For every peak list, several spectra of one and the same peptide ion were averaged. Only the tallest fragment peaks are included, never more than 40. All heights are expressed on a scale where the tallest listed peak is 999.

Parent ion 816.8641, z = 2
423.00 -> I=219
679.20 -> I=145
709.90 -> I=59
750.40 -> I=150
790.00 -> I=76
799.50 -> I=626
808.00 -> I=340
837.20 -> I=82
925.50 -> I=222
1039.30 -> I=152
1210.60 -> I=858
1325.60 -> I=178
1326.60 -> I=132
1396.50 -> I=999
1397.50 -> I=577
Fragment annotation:
m/z 679.20: y7
m/z 750.40: y8
m/z 837.20: y9
m/z 1039.30: y11
m/z 1210.60: y13
m/z 1325.60: y14
m/z 1396.50: y15
m/z 423.00: b4
m/z 808.00: precursor-H2O++
m/z 1326.60: y14 M+1
m/z 1397.50: y15 M+1
Putative peptide: HVADGNDSSATTSAGSR (90%)
PTMs: none | Explained intensity: 80% | Bond coverage: 7 of 16 | Protein: 3-hydroxy-3-methylglutaryl-coenzyme A reductase (hmg1, Q10283) | Protein positions: 394-410

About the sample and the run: Origin (species): Schizosaccharomyces pombe. Precursors were fragmented using CID. Fragments were measured at unit resolution, so match them within 0.5 m/z.